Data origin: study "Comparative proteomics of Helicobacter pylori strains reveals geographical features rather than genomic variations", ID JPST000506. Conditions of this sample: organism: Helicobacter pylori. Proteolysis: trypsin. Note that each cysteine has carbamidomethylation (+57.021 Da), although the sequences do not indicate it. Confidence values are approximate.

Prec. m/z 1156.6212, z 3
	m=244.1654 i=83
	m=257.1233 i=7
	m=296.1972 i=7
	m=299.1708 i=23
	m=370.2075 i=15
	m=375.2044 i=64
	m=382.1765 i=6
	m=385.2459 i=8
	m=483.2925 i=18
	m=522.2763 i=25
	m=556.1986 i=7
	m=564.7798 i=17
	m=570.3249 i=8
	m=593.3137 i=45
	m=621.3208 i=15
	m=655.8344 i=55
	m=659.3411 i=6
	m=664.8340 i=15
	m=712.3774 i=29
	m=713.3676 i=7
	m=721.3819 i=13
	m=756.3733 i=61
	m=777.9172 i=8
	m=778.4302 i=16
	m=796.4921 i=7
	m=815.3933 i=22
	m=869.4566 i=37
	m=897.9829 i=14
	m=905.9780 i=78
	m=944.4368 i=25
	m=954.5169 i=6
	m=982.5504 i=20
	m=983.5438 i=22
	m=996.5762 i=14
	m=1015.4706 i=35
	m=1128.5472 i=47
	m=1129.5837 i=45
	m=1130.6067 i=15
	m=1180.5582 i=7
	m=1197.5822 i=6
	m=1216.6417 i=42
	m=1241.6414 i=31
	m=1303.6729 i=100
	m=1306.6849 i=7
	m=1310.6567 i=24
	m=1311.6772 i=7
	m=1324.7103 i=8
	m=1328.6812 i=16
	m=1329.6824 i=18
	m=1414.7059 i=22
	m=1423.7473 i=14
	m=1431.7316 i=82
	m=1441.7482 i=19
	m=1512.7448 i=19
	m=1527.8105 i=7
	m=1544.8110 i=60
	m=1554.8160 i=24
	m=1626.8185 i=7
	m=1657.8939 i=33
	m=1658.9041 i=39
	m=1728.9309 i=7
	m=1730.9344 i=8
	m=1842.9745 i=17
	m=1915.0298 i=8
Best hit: NNESEKLEALLSLIANALLQSSFLLYAFMPK (confidence 0.99)
Precursor mass error: -0.1 ppm | Matched intensity: 83% | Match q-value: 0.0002 | Protein match: Methionine--tRNA ligase (metG, P56127) | Measured neutral mass: 3466.842 Da | Order not fixed by the main ion series: N1-L7, S22-F23, P30-K31
Assignments: y2 (244.17) | internal ANA (257.12) | internal IAN (299.17) | internal IANA (370.21) | y3 (375.20) | internal YAF (382.18) | internal ALLS (385.25) | y4 (522.28) | b5-H2O (556.20) | b10++ (564.78) | y5 (593.31) | b11++ (621.32) | b12-H2O++ (655.83) | b12++ (664.83) | b13-H2O++ (712.38) | b13++ (721.38) | y6 (756.37) | b14++ (777.92) | b7 (815.39) | y7 (869.46) | b17++ (905.98) | b8 (944.44) | y8 (982.55) | b9 (1015.47) | b10 (1128.55) | y10 (1216.64) | b11 (1241.64) | y11 (1303.67) | b12-H2O (1310.66) | b12 (1328.68) | b12 isotope (1329.68) | y12-NH3 (1414.71) | b13-H2O (1423.75) | y12 (1431.73) | b13 (1441.75) | y13-NH3 (1527.81) | y13 (1544.81) | b14 (1554.82) | y14 (1657.89) | y14 isotope (1658.90) | y15 (1728.93) | y16 (1842.97)